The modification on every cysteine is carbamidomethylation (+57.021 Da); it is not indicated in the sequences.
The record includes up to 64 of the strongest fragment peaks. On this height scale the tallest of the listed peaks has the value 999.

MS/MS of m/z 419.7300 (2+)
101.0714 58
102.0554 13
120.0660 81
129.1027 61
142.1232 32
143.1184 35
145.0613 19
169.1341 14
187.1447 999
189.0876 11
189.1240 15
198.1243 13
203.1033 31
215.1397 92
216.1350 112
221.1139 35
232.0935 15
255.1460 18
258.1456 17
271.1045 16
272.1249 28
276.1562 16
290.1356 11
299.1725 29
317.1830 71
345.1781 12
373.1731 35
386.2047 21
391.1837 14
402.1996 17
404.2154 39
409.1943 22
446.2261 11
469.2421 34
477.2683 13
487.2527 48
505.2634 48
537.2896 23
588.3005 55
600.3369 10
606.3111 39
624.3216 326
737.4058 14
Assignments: 120.0660: y1 +T | 221.1139: y2 +T | 409.1943: y4 +TS | 537.2896: y5 +K | 624.3216: y6 +S | 737.4058: y7 +I | 215.1397: b2 +TI | 102.0554: y1-H2O | 203.1033: y2-H2O | 290.1356: y3-H2O | 391.1837: y4-H2O | 606.3111: y6-H2O | 600.3369: b6-H2O | 187.1447: a2 | 189.0876: int(TS) | 198.1243: int(SK-H2O) | 216.1350: int(SK) | 299.1725: int(SKT-H2O) | 317.1830: int(SKT) | 404.2154: int(SKTS)
Top candidate: TISKTSTT (confidence 99%)
Monoisotopic mass: 837.4444 Da
Precursor mass error: +1.3 ppm
Intensity explained: 76%
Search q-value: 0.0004
Cleavage: one end was not made by the enzyme
Order not fixed by the main ion series: T5-S6

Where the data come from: The sample was prepared from Homo sapiens. Protein cleavage by chymotrypsin. Fragmentation type: HCD.